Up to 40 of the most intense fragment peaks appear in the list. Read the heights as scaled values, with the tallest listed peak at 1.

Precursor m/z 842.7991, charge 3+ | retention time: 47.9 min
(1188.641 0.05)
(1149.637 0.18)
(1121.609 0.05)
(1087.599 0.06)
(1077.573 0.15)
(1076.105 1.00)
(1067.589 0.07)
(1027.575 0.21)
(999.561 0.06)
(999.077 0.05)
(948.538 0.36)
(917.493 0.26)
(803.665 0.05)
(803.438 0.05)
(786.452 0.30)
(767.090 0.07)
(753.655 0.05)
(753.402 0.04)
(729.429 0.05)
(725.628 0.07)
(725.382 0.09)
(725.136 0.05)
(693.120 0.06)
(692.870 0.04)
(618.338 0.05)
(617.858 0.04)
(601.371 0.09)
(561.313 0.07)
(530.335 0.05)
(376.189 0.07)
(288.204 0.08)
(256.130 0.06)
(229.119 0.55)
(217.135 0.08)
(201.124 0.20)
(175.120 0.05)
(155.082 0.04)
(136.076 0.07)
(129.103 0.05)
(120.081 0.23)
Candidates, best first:
1) VEFPGTPMRPLLTGIMGQALELR, very high
Modified residues: none
Chemical formula: C113H188N30O31S2
Bond coverage: 13 of 22
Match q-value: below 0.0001
Protein: Anaerobic glycerol-3-phosphate dehydrogenase, B subunit, putative (DVU_1939, Q72AQ3)
Position in protein: 180-202
Matched peaks: immonium F (120.081) | PG internal (155.082) | y1 (175.120) | a2 (201.124) | b2 (229.119) | PGT internal (256.130) | y2 (288.204) | b3 (376.189) | y4 (530.335) | y5 (601.371) | y6 (729.429) | y7 (786.452) | y8 (917.493) | y17^2 (948.538) | y19^2 (1027.575) | y20-17^2 (1067.589) | y20^2 (1076.105) | y10 (1087.599) | y21^2 (1149.637) | y11 (1188.641)

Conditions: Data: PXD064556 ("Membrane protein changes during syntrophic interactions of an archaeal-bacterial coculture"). The study's record names Nitratidesulfovibrio vulgaris str. Hildenborough and Methanococcus maripaludis S2. Sample details: material: whole cells; medium: CCMA medium, anaerobic, 37 °C; time: stationary phase. Digested with trypsin. Note that the data were acquired on Orbitrap Exploris 480 with HCD fragmentation.